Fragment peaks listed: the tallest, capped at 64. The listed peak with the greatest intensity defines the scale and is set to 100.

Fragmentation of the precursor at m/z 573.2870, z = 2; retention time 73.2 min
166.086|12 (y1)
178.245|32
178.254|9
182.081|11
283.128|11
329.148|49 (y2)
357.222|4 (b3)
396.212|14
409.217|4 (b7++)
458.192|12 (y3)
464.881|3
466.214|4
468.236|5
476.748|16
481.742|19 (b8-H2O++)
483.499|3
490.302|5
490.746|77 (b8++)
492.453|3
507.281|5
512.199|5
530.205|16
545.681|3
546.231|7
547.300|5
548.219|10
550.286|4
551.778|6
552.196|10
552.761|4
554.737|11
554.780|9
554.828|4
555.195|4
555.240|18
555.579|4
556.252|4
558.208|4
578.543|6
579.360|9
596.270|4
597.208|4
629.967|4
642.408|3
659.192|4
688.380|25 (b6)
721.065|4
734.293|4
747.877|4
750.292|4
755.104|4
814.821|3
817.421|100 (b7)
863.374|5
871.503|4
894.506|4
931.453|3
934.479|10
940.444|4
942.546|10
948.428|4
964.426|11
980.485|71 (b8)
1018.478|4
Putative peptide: RTVSMLEYF - 0.98
PTMs: none | Mass error: +0.7 ppm | Bond coverage: 4 of 8 | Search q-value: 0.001 | Source protein: Fatty acyl-CoA reductase 2 (FAR2, Q96K12) | Position in protein: 386-394 | Precursor neutral mass: 1144.559 Da | Residues the ladder does not order: R1-V3, S4-L6

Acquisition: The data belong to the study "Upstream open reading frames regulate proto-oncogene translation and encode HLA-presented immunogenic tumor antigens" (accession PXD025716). The sample was taken from Homo sapiens. The sample: material: CD34-enriched hematopoietic progenitor cells from mobilized blood; clinical group: benign (no hematological malignancy); extract: HLA class I peptides (W6/32 immunoaffinity); method: nano-LC-MS/MS, Orbitrap Fusion Lumos, CID, positive. Take into account that no protease digestion was applied to these peptides. The experiment used CID for fragmentation.